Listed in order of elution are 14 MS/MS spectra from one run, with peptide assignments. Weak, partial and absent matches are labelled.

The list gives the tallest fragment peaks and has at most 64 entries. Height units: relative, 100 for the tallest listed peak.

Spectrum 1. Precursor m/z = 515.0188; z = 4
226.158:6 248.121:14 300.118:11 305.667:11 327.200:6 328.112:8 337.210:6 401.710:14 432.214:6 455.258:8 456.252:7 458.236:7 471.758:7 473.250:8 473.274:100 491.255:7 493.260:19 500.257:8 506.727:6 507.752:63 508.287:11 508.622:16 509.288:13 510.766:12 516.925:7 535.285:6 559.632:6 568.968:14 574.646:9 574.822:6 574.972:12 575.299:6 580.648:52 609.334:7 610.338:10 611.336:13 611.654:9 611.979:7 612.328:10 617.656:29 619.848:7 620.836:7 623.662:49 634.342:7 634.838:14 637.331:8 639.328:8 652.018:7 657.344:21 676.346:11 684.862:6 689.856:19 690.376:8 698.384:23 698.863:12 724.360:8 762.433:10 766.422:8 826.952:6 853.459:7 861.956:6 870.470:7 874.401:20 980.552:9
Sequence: STESEKSAKEKELHPKTQ
Estimated probability: 99%
Alternative assignments: nothing close
Neutral mass: 2056.046 Da
Fragment matches: 473.274 y4+, 580.648 y15+++, 623.662 y16+++, 698.384 y12++, 657.344 y17+++, 493.260 y17++++, 508.622 y13+++, 248.121 y2+, 510.766 prec-NH3++++, 300.118 b3-H2O+, 508.287 internal KELH, 305.667 y5++, 610.338 y5+, 762.433 y13++, 980.552 y8+, 724.360 b13++, 455.258 y4-H2O+, 456.252 y4-NH3+, 870.470 y15++, 826.952 y14++, 861.956 y15-NH3++

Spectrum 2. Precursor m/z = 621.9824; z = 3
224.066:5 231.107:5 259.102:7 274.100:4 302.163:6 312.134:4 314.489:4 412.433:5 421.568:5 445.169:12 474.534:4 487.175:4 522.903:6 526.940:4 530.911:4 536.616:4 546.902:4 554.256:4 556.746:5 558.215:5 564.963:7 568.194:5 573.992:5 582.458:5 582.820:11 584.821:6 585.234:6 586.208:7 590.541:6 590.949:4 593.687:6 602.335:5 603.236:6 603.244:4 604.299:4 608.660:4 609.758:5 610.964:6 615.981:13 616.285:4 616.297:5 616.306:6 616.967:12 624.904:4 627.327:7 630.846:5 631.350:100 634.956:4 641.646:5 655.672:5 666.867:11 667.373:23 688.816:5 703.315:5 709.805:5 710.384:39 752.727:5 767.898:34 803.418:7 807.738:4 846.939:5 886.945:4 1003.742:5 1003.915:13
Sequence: GNSADSAPPPGRHGQLFR
Estimated probability: 90%
Alternative assignments: nothing close
Neutral mass: 1862.925 Da
Fragment matches: 631.350 y11++, 710.384 y13++, 767.898 y14++, 615.981 prec-H2O+++, 445.169 b5+, 582.820 y10++, 666.867 y12++, 259.102 b3+, 803.418 y15++, 586.208 b7-NH3+, 616.306 prec-NH3+++, 585.234 b7-H2O+, 302.163 y5-NH3++, 603.236 b7+, 231.107 a3+, 846.939 y16++, 554.256 b12++, 312.134 b4-H2O+

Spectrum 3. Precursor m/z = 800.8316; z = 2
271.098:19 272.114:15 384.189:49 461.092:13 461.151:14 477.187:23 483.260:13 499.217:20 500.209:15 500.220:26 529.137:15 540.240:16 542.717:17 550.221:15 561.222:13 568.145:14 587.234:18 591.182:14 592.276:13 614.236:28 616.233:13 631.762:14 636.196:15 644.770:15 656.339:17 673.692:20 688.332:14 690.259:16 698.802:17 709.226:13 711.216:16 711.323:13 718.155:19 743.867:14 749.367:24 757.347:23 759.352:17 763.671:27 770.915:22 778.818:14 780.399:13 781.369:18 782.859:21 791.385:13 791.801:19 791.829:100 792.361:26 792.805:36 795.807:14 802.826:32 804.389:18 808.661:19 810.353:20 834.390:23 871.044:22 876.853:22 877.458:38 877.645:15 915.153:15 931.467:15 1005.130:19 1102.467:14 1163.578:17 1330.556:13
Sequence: RPQEEDMTDDLDH
Estimated probability: 90%
Alternative assignments: nothing close
Neutral mass: 1599.649 Da
Fragment matches: 791.829 prec-H2O++, 384.189 y3+, 614.236 y5+, 499.217 y4+, 271.098 y2+, 542.717 b9-H2O++, 1102.467 b9+, 1330.556 b11+

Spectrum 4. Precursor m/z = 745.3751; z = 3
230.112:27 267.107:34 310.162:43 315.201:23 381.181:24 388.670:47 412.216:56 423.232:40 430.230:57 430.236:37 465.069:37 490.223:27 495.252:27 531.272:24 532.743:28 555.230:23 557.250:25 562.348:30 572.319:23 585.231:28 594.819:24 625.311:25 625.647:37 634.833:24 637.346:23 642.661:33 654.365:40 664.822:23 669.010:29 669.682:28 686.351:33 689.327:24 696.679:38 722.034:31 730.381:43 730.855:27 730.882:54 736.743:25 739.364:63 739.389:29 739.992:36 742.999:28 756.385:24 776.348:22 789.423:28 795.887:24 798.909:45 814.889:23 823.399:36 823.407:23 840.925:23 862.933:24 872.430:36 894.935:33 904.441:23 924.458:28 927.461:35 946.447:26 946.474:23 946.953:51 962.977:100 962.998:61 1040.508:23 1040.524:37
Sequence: AGTLSTDKGESLGIKHEEAPGH
Estimated probability: 90%
Alternative assignments: nothing close
Neutral mass: 2233.103 Da
Fragment matches: 962.977 b19++, 739.364 prec-H2O+++, 430.230 b5+, 412.216 b5-H2O+, 388.670 y7++, 927.461 b18++, 789.423 b16-H2O++, 230.112 b3+, 730.855 y14++, 756.385 b8-H2O+, 862.933 b17++, 381.181 y4+, 531.272 b6+, 904.441 y8+, 946.474 y18++, 776.348 y7+

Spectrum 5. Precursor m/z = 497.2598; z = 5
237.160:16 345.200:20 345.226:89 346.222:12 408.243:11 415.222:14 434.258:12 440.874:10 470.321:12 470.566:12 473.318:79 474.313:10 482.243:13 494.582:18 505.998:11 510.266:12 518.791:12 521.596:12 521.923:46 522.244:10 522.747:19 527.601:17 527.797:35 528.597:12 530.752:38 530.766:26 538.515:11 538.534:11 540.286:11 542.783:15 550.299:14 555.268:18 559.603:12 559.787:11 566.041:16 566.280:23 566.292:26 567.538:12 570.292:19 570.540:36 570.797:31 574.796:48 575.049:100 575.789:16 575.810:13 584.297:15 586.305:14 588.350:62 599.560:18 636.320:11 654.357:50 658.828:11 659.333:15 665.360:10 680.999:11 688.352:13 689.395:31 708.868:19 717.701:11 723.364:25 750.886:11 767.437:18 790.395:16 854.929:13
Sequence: SVQLMERRMDKAGQYTDKGLR
Estimated probability: 90%
Alternative assignments: nothing close
Neutral mass: 2481.263 Da
Fragment matches: 345.226 y3+, 473.318 y4+, 588.350 y5+, 689.395 y6+, 566.292 b9++, 723.364 b12++, 345.200 y6++, 237.160 y4++, 482.243 y8-NH3++, 510.266 y9-H2O++

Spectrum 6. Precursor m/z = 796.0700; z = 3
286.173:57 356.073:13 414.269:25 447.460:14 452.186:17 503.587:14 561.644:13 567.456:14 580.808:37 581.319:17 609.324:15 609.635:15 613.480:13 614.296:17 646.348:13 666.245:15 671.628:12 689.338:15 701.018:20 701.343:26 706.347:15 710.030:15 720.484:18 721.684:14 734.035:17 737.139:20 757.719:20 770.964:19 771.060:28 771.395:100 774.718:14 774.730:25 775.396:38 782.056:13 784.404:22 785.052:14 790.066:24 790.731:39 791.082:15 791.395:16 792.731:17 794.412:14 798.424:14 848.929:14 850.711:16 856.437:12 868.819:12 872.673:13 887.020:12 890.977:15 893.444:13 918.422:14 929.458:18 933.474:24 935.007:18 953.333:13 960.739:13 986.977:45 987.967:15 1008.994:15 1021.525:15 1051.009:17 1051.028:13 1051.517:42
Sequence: EAGRFGQKTGKGWYQYDKPLG
Estimated probability: 90%
Alternative assignments: nothing close
Neutral mass: 2385.188 Da
Fragment matches: 286.173 y3+, 986.977 b17++, 1051.517 b18++ isotope, 580.808 b11++, 414.269 y4+, 790.066 prec-H2O+++, 929.458 b16++, 1051.009 b18++, 609.324 b12++, 706.347 y12++, 856.437 b8-H2O+

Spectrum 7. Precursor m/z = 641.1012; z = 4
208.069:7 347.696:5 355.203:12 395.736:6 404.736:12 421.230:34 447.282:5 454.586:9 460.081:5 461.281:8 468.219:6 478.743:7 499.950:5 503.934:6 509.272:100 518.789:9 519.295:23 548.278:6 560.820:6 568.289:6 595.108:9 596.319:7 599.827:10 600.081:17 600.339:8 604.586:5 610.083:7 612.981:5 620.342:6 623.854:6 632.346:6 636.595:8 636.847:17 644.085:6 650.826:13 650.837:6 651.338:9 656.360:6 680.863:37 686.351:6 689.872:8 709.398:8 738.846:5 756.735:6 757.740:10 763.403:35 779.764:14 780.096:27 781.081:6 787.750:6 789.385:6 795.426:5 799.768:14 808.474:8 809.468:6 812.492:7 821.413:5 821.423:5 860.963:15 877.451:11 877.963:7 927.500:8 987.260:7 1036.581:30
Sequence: SHKDKLVLDPKSKEDDRYLKF
Estimated probability: 99%
Alternative assignments: nothing close
Neutral mass: 2560.376 Da
Fragment matches: 509.272 y12+++, 763.403 y12++, 421.230 y6++, 1036.581 b9+, 780.096 y19+++ isotope, 636.847 prec-NH3++++, 860.963 b15++, 779.764 y19+++, 650.826 y10++, 404.736 b7++, 355.203 b6++, 877.451 y14++, 518.789 b9++, 808.474 b7+, 709.398 b6+, 636.595 prec-H2O++++, 461.281 b8++, 596.319 b5+, 478.743 y7++, 468.219 b4+, 548.278 internal DRYL, 395.736 b7-H2O++, 756.735 b19+++

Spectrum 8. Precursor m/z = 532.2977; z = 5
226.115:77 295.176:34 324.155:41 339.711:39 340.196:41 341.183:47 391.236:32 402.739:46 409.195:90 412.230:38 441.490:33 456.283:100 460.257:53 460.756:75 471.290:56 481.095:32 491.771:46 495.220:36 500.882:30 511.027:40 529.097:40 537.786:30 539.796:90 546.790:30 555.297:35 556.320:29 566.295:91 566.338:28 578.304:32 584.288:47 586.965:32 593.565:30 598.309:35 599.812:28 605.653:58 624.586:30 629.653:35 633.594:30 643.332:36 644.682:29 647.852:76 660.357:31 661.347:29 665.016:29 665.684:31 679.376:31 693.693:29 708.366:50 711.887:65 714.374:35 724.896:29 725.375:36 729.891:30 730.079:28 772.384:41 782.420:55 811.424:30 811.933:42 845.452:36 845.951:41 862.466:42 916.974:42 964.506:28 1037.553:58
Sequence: IQKTPQIQVYSRHPPENGKPNIL
Estimated probability: 90%
Alternative assignments: nothing close
Neutral mass: 2656.452 Da
Fragment matches: 456.283 y4+, 539.796 y10++, 1037.553 b18++, 471.290 b4+, 811.933 y14++ isotope, 340.196 internal KPN, 324.155 internal PPE, 495.220 internal PPENG, 679.376 b6-NH3+, 729.891 y13++, 811.424 y14++, 964.506 y9-NH3+, 599.812 y11-NH3++

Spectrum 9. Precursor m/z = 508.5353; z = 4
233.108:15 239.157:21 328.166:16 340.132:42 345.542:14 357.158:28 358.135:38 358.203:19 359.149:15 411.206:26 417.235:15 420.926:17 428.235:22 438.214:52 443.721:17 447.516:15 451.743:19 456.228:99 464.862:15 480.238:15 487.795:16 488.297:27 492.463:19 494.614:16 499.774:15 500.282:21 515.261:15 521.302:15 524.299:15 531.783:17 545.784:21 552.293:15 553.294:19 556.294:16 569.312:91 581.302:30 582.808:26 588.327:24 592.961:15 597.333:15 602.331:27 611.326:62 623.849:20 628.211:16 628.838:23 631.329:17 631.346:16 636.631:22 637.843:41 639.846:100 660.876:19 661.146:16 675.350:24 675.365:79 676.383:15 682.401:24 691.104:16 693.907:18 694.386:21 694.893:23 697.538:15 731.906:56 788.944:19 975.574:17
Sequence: QMPVILAGNDQQKKKYLG
Estimated probability: 90%
Alternative assignments: nothing close
Neutral mass: 2030.112 Da
Fragment matches: 639.846 y11++, 456.228 b4+, 569.312 b5+, 675.365 y12++, 611.326 y10++, 731.906 y13++, 438.214 b4-H2O+, 340.132 b3-NH3+, 358.135 internal NDQ, 357.158 b3+, 602.331 y10-H2O++, 682.401 b6+, 428.235 a4+, 975.574 y8-NH3+, 631.329 y11-NH3++, 552.293 b5-NH3+

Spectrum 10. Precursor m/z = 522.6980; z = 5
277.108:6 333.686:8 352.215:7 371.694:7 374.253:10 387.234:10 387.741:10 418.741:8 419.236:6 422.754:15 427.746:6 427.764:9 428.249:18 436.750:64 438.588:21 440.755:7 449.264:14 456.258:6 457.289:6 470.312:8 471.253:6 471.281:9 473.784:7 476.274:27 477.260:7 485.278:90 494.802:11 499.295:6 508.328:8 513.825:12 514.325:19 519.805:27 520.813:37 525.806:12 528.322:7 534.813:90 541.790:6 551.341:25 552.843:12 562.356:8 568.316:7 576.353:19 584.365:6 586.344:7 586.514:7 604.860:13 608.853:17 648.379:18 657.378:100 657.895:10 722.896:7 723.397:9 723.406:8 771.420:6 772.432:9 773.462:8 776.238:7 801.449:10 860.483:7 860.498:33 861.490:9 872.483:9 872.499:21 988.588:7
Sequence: SKSRLQTAPVPMPDLKNVRSKIGS
Estimated probability: 90%
Alternative assignments: nothing close
Neutral mass: 2608.454 Da
Fragment matches: 657.378 y12++, 485.278 b9++, 534.813 b10++, 436.750 b8++, 860.498 y8+, 476.274 b9-H2O++, 551.341 y10++, 872.499 b8+, 438.588 y12+++, 648.379 y12-H2O++, 608.853 y11++, 525.806 b10-H2O++, 494.802 y9++, 801.449 b7+, 723.397 y13++ isotope, 773.462 a7+, 860.483 y16-H2O++, 722.896 y13++, 988.588 y9+, 499.295 internal RLQT, 771.420 y14++, 427.746 b8-H2O++, 471.253 internal DLKN

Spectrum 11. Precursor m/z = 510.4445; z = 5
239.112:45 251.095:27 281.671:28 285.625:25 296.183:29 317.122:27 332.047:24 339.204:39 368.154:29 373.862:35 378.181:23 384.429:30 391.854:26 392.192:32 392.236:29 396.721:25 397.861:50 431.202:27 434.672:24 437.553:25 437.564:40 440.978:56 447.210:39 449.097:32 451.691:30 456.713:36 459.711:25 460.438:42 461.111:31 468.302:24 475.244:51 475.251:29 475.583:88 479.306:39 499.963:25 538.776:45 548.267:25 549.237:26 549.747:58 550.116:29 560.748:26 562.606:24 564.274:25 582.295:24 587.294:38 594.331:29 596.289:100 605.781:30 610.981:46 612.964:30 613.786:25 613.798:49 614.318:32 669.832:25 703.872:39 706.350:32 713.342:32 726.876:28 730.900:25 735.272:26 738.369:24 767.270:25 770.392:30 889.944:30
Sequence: HETETPRPKDFLSKFYM[Oxidation]GHDP
Estimated probability: 85%
Alternative assignments: something else (prob. 15%)
Neutral mass: 2547.186 Da
Fragment matches: 596.289 b10++, 397.861 b10+++, 239.112 a2+, 538.776 b9++, 605.781 y10++, 368.154 b3+, 549.237 y9++, 735.272 y6+

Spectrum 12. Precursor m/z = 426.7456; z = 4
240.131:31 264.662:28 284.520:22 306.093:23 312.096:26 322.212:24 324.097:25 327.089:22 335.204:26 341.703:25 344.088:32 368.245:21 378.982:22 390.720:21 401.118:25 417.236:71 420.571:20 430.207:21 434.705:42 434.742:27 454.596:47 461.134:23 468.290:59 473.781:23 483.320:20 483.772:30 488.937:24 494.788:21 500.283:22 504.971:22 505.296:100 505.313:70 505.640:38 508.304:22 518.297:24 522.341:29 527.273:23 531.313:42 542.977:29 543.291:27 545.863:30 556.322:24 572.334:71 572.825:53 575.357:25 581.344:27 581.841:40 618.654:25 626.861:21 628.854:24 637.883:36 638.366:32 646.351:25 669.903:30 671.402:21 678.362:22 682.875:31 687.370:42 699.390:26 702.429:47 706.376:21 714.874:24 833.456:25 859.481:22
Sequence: [Acetyl]-MQKIKSLMTRQGLK
Estimated probability: 99%
Alternative assignments: nothing close
Neutral mass: 1702.953 Da
Fragment matches: 417.236 y7++, 572.334 y10-H2O++, 468.290 y12+++, 572.825 y10-NH3++, 702.429 y6+, 637.883 y11++, 543.291 b4+, 581.344 y10++, 833.456 y7+, 473.781 y8++, 671.402 b5+, 430.207 b3+, 420.571 b10+++

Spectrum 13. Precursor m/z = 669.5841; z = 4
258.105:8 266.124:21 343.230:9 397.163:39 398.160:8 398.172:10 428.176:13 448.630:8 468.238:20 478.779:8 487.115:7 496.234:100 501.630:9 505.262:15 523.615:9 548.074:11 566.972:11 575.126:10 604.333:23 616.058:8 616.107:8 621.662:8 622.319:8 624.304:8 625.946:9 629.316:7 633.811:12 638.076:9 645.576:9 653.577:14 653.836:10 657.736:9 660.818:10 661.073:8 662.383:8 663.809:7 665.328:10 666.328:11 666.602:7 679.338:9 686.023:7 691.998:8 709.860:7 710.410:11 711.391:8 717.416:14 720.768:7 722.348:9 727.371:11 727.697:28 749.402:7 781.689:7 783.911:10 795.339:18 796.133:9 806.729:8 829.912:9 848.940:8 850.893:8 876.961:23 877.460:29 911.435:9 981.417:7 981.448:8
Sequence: AGHMVPSDQGEM[Oxidation]ALKMMKLVTKQE
Estimated probability: 45%
Alternative assignments: AGHMVPSDQGEMALKM[Oxidation]MKLVTKQE (prob. 25%); AGHMVPSDQGEMALKMM[Oxidation]KLVTKQE (prob. 20%)
Neutral mass: 2674.307 Da
Fragment matches, assuming the first: 496.234 b5+, 397.163 b4+, 877.460 y15++ isotope, 876.961 y15++, 604.333 y5+, 266.124 b3+, 468.238 a5+, 795.339 b8+, 505.262 y4+, 717.416 y6+, 428.176 internal PSDQ, 727.371 y19+++, 710.410 y12++, 665.328 prec-NH3++++, 398.172 b8++, 783.911 y13++, 258.105 y2-H2O+

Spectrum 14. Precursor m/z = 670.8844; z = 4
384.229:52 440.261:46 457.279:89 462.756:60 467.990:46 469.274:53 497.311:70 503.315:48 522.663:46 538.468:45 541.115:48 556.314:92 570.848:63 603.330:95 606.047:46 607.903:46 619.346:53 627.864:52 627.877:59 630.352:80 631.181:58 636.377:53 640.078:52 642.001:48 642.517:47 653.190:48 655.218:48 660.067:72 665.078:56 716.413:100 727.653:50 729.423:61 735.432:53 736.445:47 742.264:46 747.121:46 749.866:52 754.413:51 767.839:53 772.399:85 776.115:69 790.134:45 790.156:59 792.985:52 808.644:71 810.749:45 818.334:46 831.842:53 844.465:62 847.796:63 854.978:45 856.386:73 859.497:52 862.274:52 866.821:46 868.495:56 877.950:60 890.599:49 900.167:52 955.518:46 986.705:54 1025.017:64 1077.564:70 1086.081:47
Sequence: TKLNAQVKGSLNITTPGIQIWRIE
Estimated probability: 90%
Alternative assignments: nothing close
Neutral mass: 2679.508 Da
Fragment matches: 716.413 y5+, 603.330 y4+, 556.314 y9++, 457.279 b4+, 570.848 b11++, 844.465 y6+, 619.346 b12-NH3++, 627.864 b12++

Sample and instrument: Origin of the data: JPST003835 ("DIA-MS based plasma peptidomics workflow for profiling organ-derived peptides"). The specimen is from Mus musculus. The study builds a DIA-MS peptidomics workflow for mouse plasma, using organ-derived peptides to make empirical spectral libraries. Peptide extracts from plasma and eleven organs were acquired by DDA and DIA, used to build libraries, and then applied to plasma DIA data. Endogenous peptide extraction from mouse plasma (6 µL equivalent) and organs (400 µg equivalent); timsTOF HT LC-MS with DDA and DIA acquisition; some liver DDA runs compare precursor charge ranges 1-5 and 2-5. Sample conditions: material: kidney; extract: endogenous peptide extract. Take into account that no protease digestion was applied to these peptides. Note that the instrument was timsTOF HT.